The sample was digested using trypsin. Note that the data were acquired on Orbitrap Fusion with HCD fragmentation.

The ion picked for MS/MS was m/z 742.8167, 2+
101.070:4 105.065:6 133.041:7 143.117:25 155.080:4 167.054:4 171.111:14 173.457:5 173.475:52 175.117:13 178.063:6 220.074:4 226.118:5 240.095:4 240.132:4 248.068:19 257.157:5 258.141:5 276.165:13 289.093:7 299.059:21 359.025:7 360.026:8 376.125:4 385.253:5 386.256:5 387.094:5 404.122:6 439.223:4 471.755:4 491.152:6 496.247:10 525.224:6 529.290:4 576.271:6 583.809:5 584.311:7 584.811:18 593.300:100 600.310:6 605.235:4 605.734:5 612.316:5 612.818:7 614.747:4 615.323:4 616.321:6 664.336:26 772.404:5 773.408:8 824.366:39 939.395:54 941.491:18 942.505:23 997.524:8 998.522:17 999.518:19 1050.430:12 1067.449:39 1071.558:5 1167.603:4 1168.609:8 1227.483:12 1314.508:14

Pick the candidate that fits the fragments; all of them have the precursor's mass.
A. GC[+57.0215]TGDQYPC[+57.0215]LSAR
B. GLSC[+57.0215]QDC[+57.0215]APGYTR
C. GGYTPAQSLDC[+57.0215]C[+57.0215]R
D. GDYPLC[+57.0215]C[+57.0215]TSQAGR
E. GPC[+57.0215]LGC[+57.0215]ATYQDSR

Choice B, GLSC[+57.0215]QDC[+57.0215]APGYTR.

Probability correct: 0.99
Annotated peaks: 175.117 y1, 276.165 y2, 439.223 y3, 496.247 y4, 593.300 y5, 664.336 y6, 824.366 y7, 939.395 y8, 1067.449 y9, 1227.483 y10, 1314.508 y11, 171.111 b2, 258.141 b3, 576.271 y5-NH3, 1050.430 y9-NH3, 525.224 y9-H2O(2+), 605.235 y10-H2O(2+), 605.734 y10-NH3(2+), 240.132 b3-H2O, 143.117 a2, 155.080 int(PG), 220.074 int(SC[+57.0215]-CO), 226.118 int(APG), 248.068 int(SC[+57.0215]), 289.093 int(C[+57.0215]Q), 376.125 int(SC[+57.0215]Q), 404.122 int(C[+57.0215]QD), 491.152 int(SC[+57.0215]QD), 101.070 imm Q, 133.041 imm C(cam)